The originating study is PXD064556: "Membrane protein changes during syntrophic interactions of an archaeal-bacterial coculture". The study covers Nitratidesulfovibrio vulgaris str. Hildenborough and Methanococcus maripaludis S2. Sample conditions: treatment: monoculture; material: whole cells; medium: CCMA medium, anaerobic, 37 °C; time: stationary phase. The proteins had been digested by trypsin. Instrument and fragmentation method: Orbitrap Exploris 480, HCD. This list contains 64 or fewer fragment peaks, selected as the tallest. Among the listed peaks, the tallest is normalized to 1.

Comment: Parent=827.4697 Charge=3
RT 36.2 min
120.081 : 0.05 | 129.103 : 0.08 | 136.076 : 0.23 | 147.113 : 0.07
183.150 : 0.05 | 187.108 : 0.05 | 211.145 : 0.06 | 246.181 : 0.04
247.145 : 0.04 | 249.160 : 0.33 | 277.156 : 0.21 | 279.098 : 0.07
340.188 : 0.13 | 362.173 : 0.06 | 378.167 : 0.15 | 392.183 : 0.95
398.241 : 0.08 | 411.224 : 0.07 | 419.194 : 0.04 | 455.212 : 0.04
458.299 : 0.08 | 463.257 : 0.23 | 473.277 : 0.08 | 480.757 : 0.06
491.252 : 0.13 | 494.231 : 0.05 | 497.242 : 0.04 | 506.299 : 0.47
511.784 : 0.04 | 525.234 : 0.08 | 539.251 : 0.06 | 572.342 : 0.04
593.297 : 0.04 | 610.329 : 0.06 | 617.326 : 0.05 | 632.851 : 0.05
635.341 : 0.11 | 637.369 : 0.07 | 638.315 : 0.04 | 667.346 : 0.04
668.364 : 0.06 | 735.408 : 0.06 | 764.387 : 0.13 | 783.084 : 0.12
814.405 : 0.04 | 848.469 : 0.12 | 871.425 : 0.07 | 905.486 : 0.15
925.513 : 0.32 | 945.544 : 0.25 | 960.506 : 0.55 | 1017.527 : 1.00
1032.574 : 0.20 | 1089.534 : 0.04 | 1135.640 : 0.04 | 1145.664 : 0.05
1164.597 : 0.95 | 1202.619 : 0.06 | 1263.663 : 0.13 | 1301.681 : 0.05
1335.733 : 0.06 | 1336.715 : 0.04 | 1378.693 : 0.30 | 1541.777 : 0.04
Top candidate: KGNLVAENVPLEAISPLYNPTIK (confident, 99%)
Molecular formula: C113H186N28O34
Explained intensity: 21%
Bond coverage: 11 of 22
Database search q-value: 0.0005
Source protein: Methyl-coenzyme M reductase subunit beta (mcrB, Q6LWZ9)
Measured neutral mass: 2479.387 Da
Fragment annotation:
147.113 → y1 +K
458.299 → y4 +PTI
572.342 → y5 +N
735.408 → y6 +Y
945.544 → y8 +PL
473.277 → y8²⁺
1032.574 → y9 +S
1145.664 → y10 +I
925.513 → b9
463.257 → b9²⁺
511.784 → b10²⁺ +P
1135.640 → b11 +L
632.851 → b12²⁺ +E
1335.733 → b13 +A
668.364 → b13²⁺
129.103 → y1-H2O
136.076 → imm Y